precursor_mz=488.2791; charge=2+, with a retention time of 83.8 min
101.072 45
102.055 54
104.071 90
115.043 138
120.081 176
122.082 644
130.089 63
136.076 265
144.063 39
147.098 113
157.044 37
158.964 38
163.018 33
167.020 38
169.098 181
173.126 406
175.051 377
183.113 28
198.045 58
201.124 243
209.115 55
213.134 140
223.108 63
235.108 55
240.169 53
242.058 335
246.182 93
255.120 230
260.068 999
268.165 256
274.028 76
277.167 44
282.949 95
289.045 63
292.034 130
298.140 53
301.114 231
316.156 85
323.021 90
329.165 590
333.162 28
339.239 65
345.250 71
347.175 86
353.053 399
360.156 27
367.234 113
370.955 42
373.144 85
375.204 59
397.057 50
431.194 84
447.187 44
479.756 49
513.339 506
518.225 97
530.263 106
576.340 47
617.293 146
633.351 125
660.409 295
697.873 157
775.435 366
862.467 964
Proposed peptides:
#1 ISDFPAVVK [99%]
Modified residues: none; Elemental formula: C46H74N10O13; Bonds covered: 6 of 8; Residues whose order the peaks leave open: P5-A6, V8-K9
Fragment ions: 120.081: immonium F, 173.126: a2, 183.113: b2-H2O, 201.124: b2, 246.182: y2, 268.165: internal-PAV, 298.140: b3-H2O, 345.250: y3, 360.156: internal-DFP, 367.234: internal-PAVV, 431.194: internal-DFPA, 447.187: internal-SDFP, 513.339: y5, 660.409: y6, 775.435: y7, 862.467: y8

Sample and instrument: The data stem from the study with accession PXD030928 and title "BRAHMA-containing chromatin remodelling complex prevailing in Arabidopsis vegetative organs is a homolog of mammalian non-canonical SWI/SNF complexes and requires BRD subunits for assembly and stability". Origin (species): Arabidopsis thaliana. Conditions of this sample: strain: Col-0; extract: GFP-Trap immunoprecipitate, on-bead tryptic digest. Proteins were digested with trypsin. Tandem mass spectra were obtained on Orbitrap Exploris 480.